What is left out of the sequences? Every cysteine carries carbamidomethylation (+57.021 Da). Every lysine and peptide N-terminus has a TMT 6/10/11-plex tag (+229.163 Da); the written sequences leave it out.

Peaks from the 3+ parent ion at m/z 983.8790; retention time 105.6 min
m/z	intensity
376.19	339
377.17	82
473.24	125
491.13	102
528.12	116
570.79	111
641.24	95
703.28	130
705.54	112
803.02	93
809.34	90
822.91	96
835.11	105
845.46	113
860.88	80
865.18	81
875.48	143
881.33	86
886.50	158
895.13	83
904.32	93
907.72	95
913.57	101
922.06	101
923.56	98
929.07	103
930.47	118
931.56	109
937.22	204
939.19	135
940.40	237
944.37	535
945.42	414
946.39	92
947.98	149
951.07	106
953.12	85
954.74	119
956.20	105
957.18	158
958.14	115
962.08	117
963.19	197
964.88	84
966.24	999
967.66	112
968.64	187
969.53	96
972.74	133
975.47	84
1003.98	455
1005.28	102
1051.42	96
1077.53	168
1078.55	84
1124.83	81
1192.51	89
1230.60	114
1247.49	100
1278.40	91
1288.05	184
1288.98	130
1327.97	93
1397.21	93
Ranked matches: no confident match
Neutral mass: 2948.615 Da

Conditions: The biological material was derived from Homo sapiens. Proteolysis was carried out with trypsin. Tandem mass spectra were obtained by CID. Fragment m/z values are accurate only to about 0.5.